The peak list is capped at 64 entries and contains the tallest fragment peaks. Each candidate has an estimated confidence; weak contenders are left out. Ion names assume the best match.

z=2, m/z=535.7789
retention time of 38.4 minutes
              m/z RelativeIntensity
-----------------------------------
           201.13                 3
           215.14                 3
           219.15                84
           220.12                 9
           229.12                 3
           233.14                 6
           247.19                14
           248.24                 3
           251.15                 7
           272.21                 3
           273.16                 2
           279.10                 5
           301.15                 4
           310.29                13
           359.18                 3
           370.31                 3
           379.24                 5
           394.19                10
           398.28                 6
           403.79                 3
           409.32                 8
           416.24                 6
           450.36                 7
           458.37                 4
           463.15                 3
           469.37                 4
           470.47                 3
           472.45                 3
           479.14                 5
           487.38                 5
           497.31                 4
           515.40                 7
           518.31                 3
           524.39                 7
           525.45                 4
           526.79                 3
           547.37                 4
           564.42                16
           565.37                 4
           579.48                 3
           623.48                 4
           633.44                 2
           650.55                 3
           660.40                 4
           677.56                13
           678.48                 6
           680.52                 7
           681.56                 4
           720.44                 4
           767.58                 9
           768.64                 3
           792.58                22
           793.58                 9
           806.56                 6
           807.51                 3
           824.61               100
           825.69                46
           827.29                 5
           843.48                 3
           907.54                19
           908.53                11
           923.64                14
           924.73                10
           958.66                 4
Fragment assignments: 310.29 is y2 +YK, 409.32 is y3 +V, 524.39 is y4 +D, 623.48 is y5 +V, 680.52 is y6 +G, 767.58 is y7 +S, 824.61 is y8 +G, 923.64 is y9 +V, 247.19 is b2 +FV, 547.37 is b6, 806.56 is y8-H2O, 229.12 is b2-H2O, 219.15 is a2, 525.45 is y4 M+1, 681.56 is y6 M+1, 768.64 is y7 M+1, 825.69 is y8 M+1
Likeliest peptide: FVGSGVDVYK (prob. 99%)
Monoisotopic mass: 1069.5444 Da
Bonds covered: 8 of 9
Precursor neutral mass: 1069.543 Da
Order taken from the database: Y9-K10

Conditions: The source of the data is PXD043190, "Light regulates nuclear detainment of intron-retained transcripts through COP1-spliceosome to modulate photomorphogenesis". Taxonomy: Arabidopsis thaliana. Experimental condition: genotype: DCS4 overexpression (Flag tag); treatment: immunoprecipitation bait DCS4 (Flag tag). The digesting enzyme was trypsin. How were the spectra acquired? On Orbitrap Fusion, using HCD. MS2 resolution: low (0.5 m/z tolerance).